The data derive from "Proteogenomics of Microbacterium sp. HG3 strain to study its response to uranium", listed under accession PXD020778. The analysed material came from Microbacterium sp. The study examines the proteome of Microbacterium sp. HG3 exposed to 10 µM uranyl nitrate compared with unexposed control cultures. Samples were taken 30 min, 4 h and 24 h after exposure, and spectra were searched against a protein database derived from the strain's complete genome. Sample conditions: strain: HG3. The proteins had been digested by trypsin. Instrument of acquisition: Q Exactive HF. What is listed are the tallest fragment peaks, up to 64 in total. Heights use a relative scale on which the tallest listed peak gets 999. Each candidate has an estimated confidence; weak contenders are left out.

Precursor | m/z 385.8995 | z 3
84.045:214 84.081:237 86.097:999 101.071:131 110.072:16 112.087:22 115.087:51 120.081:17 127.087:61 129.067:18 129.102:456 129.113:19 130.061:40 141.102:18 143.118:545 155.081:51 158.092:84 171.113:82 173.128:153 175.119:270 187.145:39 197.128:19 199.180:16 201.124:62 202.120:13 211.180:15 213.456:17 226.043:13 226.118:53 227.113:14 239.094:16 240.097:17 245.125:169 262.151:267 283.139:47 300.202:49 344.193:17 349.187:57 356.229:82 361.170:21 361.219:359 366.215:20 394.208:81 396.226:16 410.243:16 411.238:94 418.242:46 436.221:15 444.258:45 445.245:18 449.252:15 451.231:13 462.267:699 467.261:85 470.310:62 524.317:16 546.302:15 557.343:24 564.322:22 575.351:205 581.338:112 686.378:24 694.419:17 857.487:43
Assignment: GLKGPQITVSR
Estimated probability: 0.99
Runners-up: none found
Elemental formula: C50H90N16O15; Calculated monoisotopic mass: 1154.6772 Da; Bond coverage: 8 of 10; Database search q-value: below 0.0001; Stretches of unproven order: G1-L2, P5-Q6
Assigned peaks:
84.045 214 imm. Q-NH3
84.081 237 imm. K-NH3
86.097 999 imm. L/I
101.071 131 imm. Q
110.072 16 ?
112.087 22 imm. R-NH3
115.087 51 ?
120.081 17 ?
127.087 61 GP-CO internal
129.067 18 ?
129.102 456 ?
129.113 19 imm. R
130.061 40 ?
141.102 18 b3-H2O++
143.118 545 a2
155.081 51 GP internal
158.092 84 y1-NH3
171.113 82 b2
173.128 153 TV-CO internal
175.119 270 y1
187.145 39 ?
197.128 19 ?
199.180 16 ?
201.124 62 TV internal
202.120 13 ?
211.180 15 ?
213.456 17 ?
226.043 13 ?
226.118 53 PQ internal
227.113 14 ?
239.094 16 ?
240.097 17 ?
245.125 169 y2-NH3
262.151 267 y2
283.139 47 GPQ internal
300.202 49 ?
344.193 17 y3-NH3
349.187 57 ?
356.229 82 b4
361.170 21 ?
361.219 359 y3
366.215 20 ?
394.208 81 ?
396.226 16 GPQI internal
410.243 16 ?
411.238 94 KGPQ internal
418.242 46 ?
436.221 15 ?
444.258 45 y4-H2O
445.245 18 y4-NH3
449.252 15 ?
451.231 13 ?
462.267 699 y4
467.261 85 ?
470.310 62 ?
524.317 16 ?
546.302 15 ?
557.343 24 y5-H2O
564.322 22 ?
575.351 205 y5
581.338 112 b6
686.378 24 y6-NH3
694.419 17 b7
857.487 43 y8